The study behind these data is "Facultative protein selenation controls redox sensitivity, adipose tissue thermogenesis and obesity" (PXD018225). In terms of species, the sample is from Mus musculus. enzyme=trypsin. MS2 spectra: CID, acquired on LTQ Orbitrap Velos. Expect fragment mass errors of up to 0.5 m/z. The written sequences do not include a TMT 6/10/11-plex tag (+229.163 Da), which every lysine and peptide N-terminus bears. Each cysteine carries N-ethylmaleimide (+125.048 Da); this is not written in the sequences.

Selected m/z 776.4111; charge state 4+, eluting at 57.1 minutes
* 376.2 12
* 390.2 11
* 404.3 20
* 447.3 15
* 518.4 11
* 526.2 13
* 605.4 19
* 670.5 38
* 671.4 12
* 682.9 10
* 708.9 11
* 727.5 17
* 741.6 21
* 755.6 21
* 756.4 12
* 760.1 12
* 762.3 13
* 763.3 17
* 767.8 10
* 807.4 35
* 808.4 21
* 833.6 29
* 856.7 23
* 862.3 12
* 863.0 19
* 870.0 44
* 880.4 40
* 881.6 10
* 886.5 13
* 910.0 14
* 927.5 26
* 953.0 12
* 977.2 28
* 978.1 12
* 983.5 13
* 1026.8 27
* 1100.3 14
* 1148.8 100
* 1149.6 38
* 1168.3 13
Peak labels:
  376.2 y1 +K
  447.3 y2 +A
  518.4 y3 +A
  605.4 y4 +S
  870.0 y12++
  927.5 y13++ +D
  977.2 y14++ +V
  1026.8 y15++ +V
  1100.3 y16++ +F
  1148.8 y17++ +P
  670.5 b5
  807.4 b6 +H
  404.3 b6++
  682.9 b11++
  741.6 b17+++
  1168.3 b18++ +I
  833.6 b19+++ +Y
  910.0 b22+++ +SAA
  886.5 b7-H2O or b21+++
  671.4 b5 isotope
  808.4 b6 isotope
Top candidate: LGAQAHPFVVDCSQREEIYSAAK
Confidence: 0.99
Other possibilities: nothing close
Mods: only the fixed ones
Theoretical neutral mass: 3101.6010 Da
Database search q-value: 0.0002
Protein: Estradiol 17-beta-dehydrogenase 11 (Hsd17b11, Q9EQ06)
Measured neutral mass: 3101.615 Da